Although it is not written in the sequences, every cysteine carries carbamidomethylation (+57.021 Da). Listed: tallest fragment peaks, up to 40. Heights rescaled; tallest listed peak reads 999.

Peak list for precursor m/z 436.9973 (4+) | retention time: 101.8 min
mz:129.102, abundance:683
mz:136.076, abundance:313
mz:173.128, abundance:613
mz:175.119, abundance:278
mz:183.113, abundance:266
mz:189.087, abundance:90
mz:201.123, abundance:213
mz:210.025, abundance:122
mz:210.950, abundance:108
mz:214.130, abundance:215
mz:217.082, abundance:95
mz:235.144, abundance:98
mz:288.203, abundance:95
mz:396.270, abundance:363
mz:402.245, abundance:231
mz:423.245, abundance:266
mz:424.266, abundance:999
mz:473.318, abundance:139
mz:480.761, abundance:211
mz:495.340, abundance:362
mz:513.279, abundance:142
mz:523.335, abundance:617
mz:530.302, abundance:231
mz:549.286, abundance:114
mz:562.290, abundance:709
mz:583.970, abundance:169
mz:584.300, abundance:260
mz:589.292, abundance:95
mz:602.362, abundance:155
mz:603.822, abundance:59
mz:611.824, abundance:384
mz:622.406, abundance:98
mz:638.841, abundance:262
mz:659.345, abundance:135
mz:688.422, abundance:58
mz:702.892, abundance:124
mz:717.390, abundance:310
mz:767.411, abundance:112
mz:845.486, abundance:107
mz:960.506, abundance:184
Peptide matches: {"RGPLVVYDKDEGLRK": "confident, 99%"}
Mods: none
Formula: C77H129N23O23
Calculated mass: 1743.9632 Da
Precursor error: -1.8 ppm
Explained intensity: 63%
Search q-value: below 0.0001
Observed mass: 1743.960 Da
Residues whose order the peaks leave open: P3-L4, G12-K15
Fragment ions:
  129.102 y1-H2O
  136.076 Imm-Y
  214.130 b2
  396.270 a4
  423.245 y7++
  424.266 b4
  473.318 y4
  480.761 y8++
  495.340 a5
  523.335 b5
  530.302 y14+++
  562.290 y9++
  602.362 y5
  611.824 y10++
  622.406 b6
  717.390 y6
  845.486 y7
  960.506 y8

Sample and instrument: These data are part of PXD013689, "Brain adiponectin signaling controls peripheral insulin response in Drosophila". The sample was taken from Drosophila melanogaster. Conditions of this sample: material: whole larvae lysate; extract: anti-Myc immunoprecipitation. Proteins were digested with trypsin. The experiment used Q Exactive as its mass spectrometer.